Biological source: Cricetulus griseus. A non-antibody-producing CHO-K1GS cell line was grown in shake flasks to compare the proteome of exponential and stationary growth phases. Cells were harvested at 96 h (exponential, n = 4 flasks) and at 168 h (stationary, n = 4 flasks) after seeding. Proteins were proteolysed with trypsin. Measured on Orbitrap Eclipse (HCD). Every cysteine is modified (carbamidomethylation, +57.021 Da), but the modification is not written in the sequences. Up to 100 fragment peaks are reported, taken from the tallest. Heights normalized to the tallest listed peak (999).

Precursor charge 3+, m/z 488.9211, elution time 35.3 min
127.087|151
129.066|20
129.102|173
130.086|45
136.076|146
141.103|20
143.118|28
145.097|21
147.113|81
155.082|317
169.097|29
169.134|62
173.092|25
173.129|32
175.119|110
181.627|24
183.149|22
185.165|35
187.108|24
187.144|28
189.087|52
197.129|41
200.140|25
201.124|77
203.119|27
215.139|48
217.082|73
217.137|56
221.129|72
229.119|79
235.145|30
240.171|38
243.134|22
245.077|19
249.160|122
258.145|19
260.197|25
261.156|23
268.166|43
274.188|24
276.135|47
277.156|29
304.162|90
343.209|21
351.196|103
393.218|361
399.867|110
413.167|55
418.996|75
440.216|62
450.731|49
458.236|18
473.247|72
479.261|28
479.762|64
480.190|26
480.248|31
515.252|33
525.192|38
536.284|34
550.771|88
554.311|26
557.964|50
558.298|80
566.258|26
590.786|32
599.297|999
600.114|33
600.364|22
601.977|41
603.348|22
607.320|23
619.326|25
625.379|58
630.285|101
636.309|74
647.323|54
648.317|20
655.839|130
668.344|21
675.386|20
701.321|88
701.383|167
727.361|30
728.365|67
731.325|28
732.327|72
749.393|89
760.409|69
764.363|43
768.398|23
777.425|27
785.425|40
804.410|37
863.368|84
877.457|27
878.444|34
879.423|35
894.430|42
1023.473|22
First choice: GPLPAEDPVREER, probability 99%
Mods: none | Monoisotopic mass: 1463.7369 Da | Precursor mass error: +3.1 ppm | Intensity explained: 41% | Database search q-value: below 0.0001 | Residues whose order the peaks leave open: G1-P2, P8-E11
Identified fragments: a2 = 127.087, b2 = 155.082, y1 = 175.119, a3 = 240.171, b3 = 268.166, y2 = 304.162, y6++ = 393.218, y10+++ = 399.867, internal PAED = 413.167, y7++ = 450.731, y8++ = 515.252, y9++ = 550.771, y10-NH3++ = 590.786, y10++ = 599.297, y11-NH3++ = 647.323, y11++ = 655.839, y6-NH3 = 768.398, y6 = 785.425